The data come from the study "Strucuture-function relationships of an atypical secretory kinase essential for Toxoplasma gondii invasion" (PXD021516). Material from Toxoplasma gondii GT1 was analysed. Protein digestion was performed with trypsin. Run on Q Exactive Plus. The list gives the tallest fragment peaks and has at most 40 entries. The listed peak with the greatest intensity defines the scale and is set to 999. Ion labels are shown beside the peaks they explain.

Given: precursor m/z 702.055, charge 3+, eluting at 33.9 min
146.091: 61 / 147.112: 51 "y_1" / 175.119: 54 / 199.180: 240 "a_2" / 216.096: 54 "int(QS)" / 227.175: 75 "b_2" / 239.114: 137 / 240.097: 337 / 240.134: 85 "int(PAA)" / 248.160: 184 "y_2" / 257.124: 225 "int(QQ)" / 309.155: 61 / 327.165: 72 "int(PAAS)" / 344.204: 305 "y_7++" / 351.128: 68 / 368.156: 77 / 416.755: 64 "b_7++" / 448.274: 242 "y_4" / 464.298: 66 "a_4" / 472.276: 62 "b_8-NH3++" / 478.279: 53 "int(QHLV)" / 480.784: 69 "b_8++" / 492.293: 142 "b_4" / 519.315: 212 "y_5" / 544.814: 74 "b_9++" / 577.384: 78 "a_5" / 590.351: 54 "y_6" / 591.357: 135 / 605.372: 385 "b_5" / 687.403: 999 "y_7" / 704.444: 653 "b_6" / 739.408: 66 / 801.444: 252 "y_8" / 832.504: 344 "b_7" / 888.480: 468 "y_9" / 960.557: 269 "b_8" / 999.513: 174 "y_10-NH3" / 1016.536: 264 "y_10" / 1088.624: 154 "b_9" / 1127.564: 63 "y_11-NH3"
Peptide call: LLQHLVQQQQSNPAASITK
Probability: 99%
Share of listed intensity explained: 87% | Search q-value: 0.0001 | From protein: Small-subunit processome Utp12 domain-containing protein (TGGT1_203370, S7W3Y0) | Location: 670-688 | Organism: Toxoplasma gondii | Order not fixed by the main ion series: Q3-H4, S16-I17